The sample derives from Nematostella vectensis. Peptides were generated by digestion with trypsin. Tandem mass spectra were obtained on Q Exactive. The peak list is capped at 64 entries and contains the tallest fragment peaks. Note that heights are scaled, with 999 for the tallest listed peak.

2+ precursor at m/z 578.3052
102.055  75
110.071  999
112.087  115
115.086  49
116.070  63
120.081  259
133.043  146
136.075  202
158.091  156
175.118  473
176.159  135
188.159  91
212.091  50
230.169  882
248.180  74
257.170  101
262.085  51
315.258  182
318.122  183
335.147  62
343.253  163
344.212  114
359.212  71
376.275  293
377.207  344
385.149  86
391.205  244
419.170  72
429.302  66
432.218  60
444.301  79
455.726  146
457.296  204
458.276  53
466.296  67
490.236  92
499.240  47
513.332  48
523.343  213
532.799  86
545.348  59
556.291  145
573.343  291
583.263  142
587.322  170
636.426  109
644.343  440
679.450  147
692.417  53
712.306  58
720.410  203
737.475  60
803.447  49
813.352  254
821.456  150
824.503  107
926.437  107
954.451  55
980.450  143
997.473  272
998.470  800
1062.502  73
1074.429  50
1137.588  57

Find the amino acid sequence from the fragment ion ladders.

The precursor at m/z 578.3052 with charge 2+ has a neutral mass of 1154.596 Da.

y ladder, starting at 19.018 for water plus a proton, read from the C-terminus:
y1 175.118: +156.100 = R
y2 335.147: +160.029 = C(+57.02)
y4 583.263: +248.116 = a mass that would fit F + T
y5 712.306: +129.043 = E
y6 813.352: +101.046 = T
Gap from the last y ion to MH+: 342.25 = L/I with the terminal +229.16

b ladder, read from the N-terminal end, beginning with a proton (1.007):
b1 343.253: +342.246 = L/I with the terminal +229.16
b2 444.301: +101.048 = T
b3 573.343: +129.042 = E
b4 720.410: +147.067 = F
b5 821.456: +101.046 = T
(MH+ - H2O) less the final b ion: 316.14 = a mass that would fit C(+57.02) + R

The match is (tmt)-ITEFTC(cam)R (calculated mass 1154.596 Da). The steps do not tell L from I, so the letters chosen there are not shown by the ladders.

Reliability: high
Explained peaks: 102.055 immonium E | 112.087 immonium R-NH3 | 120.081 immonium F | 133.043 immonium C(cam) | 158.091 y1-NH3 | 175.118 y1 | 230.169 tag ion | 315.258 a1 | 318.122 y2-NH3 | 335.147 y2 | 343.253 b1 | 419.170 y3-NH3 | 444.301 b2 | 545.348 a3 | 573.343 b3 | 583.263 y4 | 692.417 a4 | 712.306 y5 | 720.410 b4 | 803.447 b5-H2O | 813.352 y6 | 821.456 b5